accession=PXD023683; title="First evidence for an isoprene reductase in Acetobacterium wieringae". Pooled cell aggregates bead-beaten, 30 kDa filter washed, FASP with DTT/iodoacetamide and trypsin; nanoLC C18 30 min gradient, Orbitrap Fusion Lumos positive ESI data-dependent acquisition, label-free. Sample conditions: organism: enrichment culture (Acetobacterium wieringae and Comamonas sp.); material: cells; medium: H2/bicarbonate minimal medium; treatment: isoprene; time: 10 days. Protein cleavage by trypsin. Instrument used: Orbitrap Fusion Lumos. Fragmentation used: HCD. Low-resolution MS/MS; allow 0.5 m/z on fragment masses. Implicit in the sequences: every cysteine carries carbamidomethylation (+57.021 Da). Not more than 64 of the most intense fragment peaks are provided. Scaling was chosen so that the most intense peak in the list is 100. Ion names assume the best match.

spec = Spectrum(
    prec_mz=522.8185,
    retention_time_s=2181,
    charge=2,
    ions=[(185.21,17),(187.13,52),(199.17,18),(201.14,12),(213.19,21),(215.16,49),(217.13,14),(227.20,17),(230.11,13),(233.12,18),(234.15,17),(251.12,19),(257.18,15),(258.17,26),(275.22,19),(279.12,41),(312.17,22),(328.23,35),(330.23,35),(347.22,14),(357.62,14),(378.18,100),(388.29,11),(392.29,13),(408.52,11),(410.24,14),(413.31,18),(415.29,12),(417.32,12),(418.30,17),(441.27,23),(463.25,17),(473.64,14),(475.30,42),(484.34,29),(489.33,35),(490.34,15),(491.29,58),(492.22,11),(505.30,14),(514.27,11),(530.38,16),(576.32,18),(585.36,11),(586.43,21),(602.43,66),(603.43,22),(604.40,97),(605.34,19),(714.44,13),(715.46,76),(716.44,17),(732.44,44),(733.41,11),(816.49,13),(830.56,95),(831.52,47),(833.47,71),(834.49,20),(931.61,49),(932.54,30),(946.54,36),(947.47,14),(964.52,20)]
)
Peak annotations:
ion	m/z
a2	187.13
b2	215.16
y2-NH3	217.13
y2	234.15
b3-H2O	312.17
b3	330.23
y3	347.22
a4	415.29
y4	418.30
y5	489.33
y5 13C	490.34
y6-NH3	585.36
y6	602.43
y6 13C	603.43
y7	715.46
y7 13C	716.44
y8	830.56
y8 13C	831.52
y9	931.61
y9 13C	932.54
Interpretation: LTDIIAAISK, probability 99%
Mods: none | Precursor error: -0.2 ppm | Matched intensity: 39% | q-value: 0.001